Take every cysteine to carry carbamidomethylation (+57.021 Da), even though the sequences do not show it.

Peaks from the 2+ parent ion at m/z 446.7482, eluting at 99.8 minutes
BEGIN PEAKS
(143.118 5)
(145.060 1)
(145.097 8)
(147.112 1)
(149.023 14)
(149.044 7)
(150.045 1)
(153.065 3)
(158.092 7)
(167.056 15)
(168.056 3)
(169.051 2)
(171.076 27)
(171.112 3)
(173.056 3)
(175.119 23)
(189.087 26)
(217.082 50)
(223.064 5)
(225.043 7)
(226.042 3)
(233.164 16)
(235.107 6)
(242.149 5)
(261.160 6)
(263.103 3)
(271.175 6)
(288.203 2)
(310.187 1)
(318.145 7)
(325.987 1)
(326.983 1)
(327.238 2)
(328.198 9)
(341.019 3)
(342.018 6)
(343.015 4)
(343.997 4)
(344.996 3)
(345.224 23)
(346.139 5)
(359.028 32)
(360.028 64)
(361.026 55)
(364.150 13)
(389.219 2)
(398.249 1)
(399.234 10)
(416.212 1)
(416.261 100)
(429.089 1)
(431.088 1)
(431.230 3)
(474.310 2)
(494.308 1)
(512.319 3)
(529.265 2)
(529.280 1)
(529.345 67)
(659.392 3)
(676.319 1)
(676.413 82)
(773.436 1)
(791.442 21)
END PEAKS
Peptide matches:
#1 TDFLAGIR (confidence 99%)
PTMs: none; Elemental formula: C40H65N11O12; Monoisotopic mass: 891.4814 Da; Mass error: +0.5 ppm; Backbone bonds with an ion: 7 of 7; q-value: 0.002; Protein: Small ribosomal subunit protein uS2 (rpsB, Q6MGY6); Measured neutral mass: 891.482 Da; Termini: one end was not made by the enzyme
Matched peaks: GI-CO internal (143.12) | y1-NH3 (158.09) | GI internal (171.11) | y1 (175.12) | a2 (189.09) | b2 (217.08) | FL-CO internal (233.16) | DF-CO internal (235.11) | LAG internal (242.15) | FL internal (261.16) | DF internal (263.10) | y2-NH3 (271.18) | y2 (288.20) | y3-NH3 (328.20) | y3 (345.22) | b3-H2O (346.14) | b3 (364.15) | FLAG internal (389.22) | y4-H2O (398.25) | y4-NH3 (399.23) | y4 (416.26) | y5-NH3 (512.32) | y5 (529.35) | y6-NH3 (659.39) | y6 (676.41) | y7-H2O (773.44) | y7 (791.44)

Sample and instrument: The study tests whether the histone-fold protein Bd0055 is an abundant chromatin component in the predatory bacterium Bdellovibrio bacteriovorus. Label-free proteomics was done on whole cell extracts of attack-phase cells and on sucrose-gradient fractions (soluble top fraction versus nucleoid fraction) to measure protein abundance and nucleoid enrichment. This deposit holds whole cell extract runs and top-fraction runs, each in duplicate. The sample: organism: Bdellovibrio bacteriovorus; material: cells; extract: whole cell extract; method: Q Exactive, HCD, 120 min gradient. Proteins were cut into peptides with trypsin. The peptide ions were fragmented by HCD.